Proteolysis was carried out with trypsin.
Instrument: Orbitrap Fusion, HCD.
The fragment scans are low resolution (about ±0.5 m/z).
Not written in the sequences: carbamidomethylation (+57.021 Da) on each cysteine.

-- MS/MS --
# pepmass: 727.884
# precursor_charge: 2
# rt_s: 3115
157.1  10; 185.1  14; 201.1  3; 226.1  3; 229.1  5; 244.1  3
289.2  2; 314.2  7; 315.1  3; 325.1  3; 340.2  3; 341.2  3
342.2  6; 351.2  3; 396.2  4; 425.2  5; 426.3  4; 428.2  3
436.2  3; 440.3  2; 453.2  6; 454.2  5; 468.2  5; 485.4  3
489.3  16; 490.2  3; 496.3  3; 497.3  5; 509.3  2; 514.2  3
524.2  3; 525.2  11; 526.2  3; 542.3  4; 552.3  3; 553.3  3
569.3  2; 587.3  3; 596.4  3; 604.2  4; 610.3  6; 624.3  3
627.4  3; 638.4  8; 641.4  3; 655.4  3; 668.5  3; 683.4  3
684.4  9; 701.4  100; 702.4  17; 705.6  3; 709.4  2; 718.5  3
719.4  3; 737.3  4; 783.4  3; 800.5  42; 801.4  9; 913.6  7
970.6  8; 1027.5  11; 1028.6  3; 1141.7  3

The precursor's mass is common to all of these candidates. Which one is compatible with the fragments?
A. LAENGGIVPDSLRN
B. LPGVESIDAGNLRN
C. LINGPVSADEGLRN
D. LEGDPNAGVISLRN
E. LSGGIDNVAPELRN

(A)
In terms of matched b and y ions, the counts are 16 for A, 2 for B, 2 for C, 3 for D and 7 for E.

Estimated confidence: near certain, 99%
Annotated peaks: y_6 at 701.4; y_7 at 800.5; y_6 M+1 at 702.4; y_4 at 489.3; b_2 at 185.1; y_10 at 1027.5; b_6-17 at 525.2; a_2 at 157.1; y_7 M+1 at 801.4; y_6-17 at 684.4; y_9 at 970.6; b_7-17 at 638.4; y_8 at 913.6; b_3 at 314.2; b_5-17 at 468.2; y_5 at 604.2; b_6 at 542.3; b_8-17 at 737.3; y_5-17 at 587.3; b_7 at 655.4; b_6-17 M+1 at 526.2; b_6-18 at 524.2; y_6-18 at 683.4; y_11 at 1141.7; y_7-17 at 783.4; y_10 M+1 at 1028.6; b_5 at 485.4; y_4 M+1 at 490.2; b_4 at 428.2; y_2 at 289.2